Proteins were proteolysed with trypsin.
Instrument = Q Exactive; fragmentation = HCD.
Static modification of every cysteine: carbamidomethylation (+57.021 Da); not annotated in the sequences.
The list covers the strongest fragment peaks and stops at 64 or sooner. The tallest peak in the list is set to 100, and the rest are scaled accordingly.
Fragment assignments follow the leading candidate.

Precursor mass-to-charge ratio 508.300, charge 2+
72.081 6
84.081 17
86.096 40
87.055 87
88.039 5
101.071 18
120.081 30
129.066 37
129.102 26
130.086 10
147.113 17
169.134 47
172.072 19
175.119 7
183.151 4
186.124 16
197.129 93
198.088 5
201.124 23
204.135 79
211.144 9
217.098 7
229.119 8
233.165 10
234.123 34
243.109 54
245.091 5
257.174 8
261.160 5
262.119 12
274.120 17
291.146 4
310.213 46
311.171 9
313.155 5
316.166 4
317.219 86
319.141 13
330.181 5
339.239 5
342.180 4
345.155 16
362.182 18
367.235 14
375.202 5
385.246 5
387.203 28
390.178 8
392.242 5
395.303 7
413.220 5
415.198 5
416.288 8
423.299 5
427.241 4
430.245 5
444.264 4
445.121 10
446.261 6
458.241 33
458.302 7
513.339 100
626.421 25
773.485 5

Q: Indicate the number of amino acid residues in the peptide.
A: A total of 10 residues.

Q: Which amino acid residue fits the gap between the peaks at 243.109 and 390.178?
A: With a residue mass of 147.068, phenylalanine (F) matches the gap of 147.069.

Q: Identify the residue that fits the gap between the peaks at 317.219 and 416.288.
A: Observed difference: 99.069. Matching residue: valine (V). Residue mass: 99.068.

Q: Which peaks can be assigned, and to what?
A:
72.081: immonium V
84.081: immonium K-NH3
86.096: immonium L/I
87.055: immonium N
101.071: a2
120.081: immonium F
129.066: b2
129.102: y1-H2O
130.086: y1-NH3
147.113: y1
169.134: int(PV-CO)
172.072: int(GN)
183.151: int(LP-CO)
186.124: y2-H2O
197.129: int(PV)
204.135: y2
211.144: int(LP)
233.165: int(FL-CO)
234.123: int(NF-CO)
243.109: b3
257.174: y5 2+
261.160: int(FL)
262.119: int(NF)
310.213: int(LPV)
317.219: y3
319.141: int(GNF)
362.182: a4
367.235: int(PVIG)
375.202: int(NFL)
390.178: b4
416.288: y4
423.299: int(LPVI)
513.339: y5
626.421: y6

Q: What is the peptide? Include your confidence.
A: AGNFLPVIGK (99%)